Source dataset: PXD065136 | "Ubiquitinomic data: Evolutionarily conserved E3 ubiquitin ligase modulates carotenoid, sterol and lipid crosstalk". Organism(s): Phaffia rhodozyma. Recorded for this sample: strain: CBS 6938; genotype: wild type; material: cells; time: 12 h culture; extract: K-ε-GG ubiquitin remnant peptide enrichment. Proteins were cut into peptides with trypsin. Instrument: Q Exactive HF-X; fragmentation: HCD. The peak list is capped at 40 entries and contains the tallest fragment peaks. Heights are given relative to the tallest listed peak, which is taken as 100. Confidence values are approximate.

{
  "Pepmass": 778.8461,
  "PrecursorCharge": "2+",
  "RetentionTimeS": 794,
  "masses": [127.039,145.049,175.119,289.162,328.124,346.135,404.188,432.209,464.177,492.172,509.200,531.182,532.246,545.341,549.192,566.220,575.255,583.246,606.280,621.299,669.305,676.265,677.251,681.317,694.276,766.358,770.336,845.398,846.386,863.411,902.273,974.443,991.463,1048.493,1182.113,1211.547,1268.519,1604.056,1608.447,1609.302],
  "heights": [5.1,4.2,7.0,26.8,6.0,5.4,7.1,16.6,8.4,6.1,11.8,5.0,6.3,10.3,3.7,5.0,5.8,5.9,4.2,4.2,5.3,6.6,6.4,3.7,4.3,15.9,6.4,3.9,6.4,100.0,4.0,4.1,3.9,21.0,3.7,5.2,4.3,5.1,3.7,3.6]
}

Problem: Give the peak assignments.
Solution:
175.119,y1
289.162,y2
404.188,y3
532.246,y4
669.305,y5
766.358,y6
863.411,y7
432.209,y7++
991.463,y8
1048.493,y9
1211.547,y10
606.280,y10++
346.135,b4
509.200,b5
566.220,b6
694.276,b7
1268.519,b12
845.398,y7-H2O
846.386,y7-NH3
974.443,y8-NH3
328.124,b4-H2O
492.172,b5-NH3
549.192,b6-NH3
676.265,b7-H2O
677.251,b7-NH3
770.336,precursor-NH3++
575.255,internal PPHQD

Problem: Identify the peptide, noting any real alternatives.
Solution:
#1 SGSNYGQPPHQDNR: 0.99

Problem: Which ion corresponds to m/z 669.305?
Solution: At m/z 669.305 the ion is y5, which denotes the last 5 residues (HQDNR), charge 1+.

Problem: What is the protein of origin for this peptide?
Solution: Branchpoint-bridging protein (A0A0F7SFV0), residues 49 to 62.

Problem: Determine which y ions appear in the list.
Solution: y1, y2, y3, y4, y5, y6, y7, y8, y9 and y10.